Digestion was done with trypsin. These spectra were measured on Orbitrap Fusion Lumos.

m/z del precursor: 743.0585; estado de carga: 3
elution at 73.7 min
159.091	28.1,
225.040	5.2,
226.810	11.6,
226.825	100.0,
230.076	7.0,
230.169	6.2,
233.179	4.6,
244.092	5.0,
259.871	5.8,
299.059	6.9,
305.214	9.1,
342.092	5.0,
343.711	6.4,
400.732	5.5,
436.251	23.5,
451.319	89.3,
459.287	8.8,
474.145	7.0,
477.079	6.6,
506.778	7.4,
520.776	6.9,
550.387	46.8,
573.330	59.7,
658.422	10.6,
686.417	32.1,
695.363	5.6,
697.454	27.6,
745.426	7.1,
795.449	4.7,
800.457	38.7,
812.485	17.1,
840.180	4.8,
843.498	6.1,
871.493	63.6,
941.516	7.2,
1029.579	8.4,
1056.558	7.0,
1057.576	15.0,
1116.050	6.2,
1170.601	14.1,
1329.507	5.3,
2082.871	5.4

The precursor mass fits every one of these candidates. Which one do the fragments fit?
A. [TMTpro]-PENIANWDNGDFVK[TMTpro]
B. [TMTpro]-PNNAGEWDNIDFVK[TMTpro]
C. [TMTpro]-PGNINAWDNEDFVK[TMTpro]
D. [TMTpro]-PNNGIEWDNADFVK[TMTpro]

The answer is C, [TMTpro]-PGNINAWDNEDFVK[TMTpro].

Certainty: 99%
Explained peaks: 451.319: y1, 550.387: y2, 697.454: y3, 812.485: y4, 941.516: y5, 1170.601: y7, 459.287: b2, 573.330: b3, 686.417: b4, 800.457: b5, 871.493: b6, 1057.576: b7, 795.449: y4-NH3, 658.422: a4, 843.498: a6, 1029.579: a7, 230.076: int(DN), 244.092: int(NE), 474.145: int(DNED), 159.091: imm. W, 305.214: whole tag